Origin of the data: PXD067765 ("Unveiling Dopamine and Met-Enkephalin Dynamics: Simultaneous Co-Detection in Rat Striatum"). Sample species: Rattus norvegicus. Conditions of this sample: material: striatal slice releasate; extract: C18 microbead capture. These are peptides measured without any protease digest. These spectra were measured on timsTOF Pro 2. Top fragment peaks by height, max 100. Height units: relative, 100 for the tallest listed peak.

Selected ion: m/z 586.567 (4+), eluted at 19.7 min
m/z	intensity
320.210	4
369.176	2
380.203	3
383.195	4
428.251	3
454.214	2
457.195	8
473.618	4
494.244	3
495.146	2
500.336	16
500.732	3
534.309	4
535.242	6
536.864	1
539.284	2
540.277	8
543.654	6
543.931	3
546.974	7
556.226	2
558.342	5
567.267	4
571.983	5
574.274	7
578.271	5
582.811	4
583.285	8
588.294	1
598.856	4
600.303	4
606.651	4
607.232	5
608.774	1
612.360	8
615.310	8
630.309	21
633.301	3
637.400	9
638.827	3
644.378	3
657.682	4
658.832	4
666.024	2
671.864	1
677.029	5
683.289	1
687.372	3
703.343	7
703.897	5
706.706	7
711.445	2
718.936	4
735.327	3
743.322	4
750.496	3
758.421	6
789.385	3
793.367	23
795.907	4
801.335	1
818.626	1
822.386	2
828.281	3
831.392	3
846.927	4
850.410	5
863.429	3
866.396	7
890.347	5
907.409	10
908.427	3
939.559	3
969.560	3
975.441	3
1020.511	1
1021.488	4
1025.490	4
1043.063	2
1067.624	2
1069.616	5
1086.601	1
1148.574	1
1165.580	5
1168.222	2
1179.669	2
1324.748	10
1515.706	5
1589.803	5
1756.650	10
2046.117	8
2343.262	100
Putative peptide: GRTLSDYNIQKESTLHLVLR
Estimated confidence: 0.99
Alternative assignments: n/a
Elemental formula: C102H171N31O32
Monoisotopic mass: 2342.2706 Da
Intensity explained: 44%
Bonds covered: 12 of 19
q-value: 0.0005
Precursor neutral mass: 2342.239 Da
Marked peaks:
b4	428.251
b8++	454.214
y4	500.336
y9++	534.309
y14+++	571.983
b16+++	615.310
b6	630.309
y5	637.400
b11++	638.827
y17+++	677.029
b12++	703.343
y12++	718.936
y6	750.496
b7	793.367
b8	907.409
b8 13C	908.427
b9	1020.511
y9	1067.624
b10	1148.574
prec	2343.262